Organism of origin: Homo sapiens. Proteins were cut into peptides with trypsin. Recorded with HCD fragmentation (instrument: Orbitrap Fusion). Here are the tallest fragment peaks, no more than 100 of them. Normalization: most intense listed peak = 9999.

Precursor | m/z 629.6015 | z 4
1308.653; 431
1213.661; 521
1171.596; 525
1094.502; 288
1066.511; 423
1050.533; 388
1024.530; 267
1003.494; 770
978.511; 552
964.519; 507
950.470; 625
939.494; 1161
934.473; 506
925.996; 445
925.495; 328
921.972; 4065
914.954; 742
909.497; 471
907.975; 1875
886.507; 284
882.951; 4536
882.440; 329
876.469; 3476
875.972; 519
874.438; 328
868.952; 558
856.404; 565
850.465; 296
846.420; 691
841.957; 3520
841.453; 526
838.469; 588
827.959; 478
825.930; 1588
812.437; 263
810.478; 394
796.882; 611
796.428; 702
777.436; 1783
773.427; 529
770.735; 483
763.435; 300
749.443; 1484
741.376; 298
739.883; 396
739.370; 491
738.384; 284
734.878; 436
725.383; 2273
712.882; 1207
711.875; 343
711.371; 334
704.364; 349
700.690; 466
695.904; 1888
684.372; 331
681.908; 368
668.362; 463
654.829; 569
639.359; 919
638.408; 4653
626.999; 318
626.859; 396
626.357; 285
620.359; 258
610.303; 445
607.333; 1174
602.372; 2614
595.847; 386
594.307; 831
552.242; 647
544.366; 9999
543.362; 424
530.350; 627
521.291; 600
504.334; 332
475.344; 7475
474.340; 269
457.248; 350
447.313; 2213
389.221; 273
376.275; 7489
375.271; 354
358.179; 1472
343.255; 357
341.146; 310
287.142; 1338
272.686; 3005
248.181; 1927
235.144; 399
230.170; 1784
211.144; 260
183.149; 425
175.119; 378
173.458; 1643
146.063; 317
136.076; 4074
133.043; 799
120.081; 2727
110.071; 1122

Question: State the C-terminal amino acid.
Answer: Lysine (K)

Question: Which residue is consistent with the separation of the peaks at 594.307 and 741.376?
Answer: The spacing of 147.069 matches phenylalanine (F), whose residue mass is 147.068.

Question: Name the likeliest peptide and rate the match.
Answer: [+42.0106]-MLAVHFDK[+229.1629]PGGPENLYVK[+229.1629] [99%]

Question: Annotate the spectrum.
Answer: y1 (376.275); y2 (475.344); y3 (638.408); b2 (287.142); b3 (358.179); b4 (457.248); b5 (594.307); b6 (741.376); b7 (856.404); b8 (1213.661); b8++ (607.333); b10++ (684.372); b11++ (712.882); b13++ (825.930); b14++ (882.951); b15++ (939.494); b11-NH3++ (704.364); b14-NH3++ (874.438); a1 (146.063); internal-PEN (341.146); internal-PGGPEN (552.242); internal-FDK[+229.1629] (620.359); immonium H (110.071); immonium F (120.081); immonium Y (136.076); whole tag (230.170)